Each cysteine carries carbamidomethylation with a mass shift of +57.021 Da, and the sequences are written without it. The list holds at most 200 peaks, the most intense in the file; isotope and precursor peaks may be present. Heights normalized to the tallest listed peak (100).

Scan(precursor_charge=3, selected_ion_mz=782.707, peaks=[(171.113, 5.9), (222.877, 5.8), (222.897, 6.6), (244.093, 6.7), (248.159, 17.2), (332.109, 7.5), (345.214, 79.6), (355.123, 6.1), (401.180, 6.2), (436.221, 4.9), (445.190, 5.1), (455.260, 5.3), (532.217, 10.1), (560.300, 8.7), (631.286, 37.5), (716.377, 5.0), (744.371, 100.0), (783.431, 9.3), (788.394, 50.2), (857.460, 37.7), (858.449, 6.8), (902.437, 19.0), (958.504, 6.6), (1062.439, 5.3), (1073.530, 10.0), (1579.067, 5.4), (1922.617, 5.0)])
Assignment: REDMVILTDDQQNPMSQPTK (0.99)
Formula: C96H160N28O36S2; Matched intensity: 87%; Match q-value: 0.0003; Source protein: Peptidase C14 caspase domain-containing protein (SMACR_08290, A0A8S8ZJ58); Position in protein: 171-190; Neutral mass: 2345.099 Da; Order taken from the database: R1-D3, D10-Q12, P14-M15, S16-Q17, T19-K20
Matched peaks: 244.093 is int DQ, 248.159 is y2, 332.109 is int TDD, 345.214 is y3, 401.180 is b3, 445.190 is int LTDD, 455.260 is y4-H2O, 532.217 is b4, 560.300 is y5, 631.286 is b5, 716.377 is a6, 744.371 is b6, 788.394 is y7, 857.460 is b7, 902.437 is y8, 958.504 is b8, 1073.530 is b9

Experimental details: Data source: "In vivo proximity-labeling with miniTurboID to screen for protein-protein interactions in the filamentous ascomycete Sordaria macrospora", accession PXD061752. Species: Sordaria macrospora. Proximity labeling (BioID) with a smaller miniTurboID biotin ligase was tested in the filamentous fungus Sordaria macrospora, using the STRIPAK interactor SCI1 as bait. Strains expressing SCI1-TurboID, SCI1-miniTurboID (complementing a sci1 deletion) or free TurboID (control) were grown in three biological replicates, and biotinylated proteins were enriched and identified by label-free LC-MS. Mycelium grown 3 days in BMM, biotin pulse; lysis, Strep-Tactin affinity capture of biotinylated proteins, SDS-PAGE, in-gel trypsin digestion, C18 StageTips; nanoLC C18 on Q Exactive HF, data-dependent top10 HCD; MaxQuant LFQ. The sample was digested using trypsin. The spectra were recorded on Q Exactive HF. Multiply charged fragments may be listed at their singly charged m/z, since the data were charge-deconvoluted.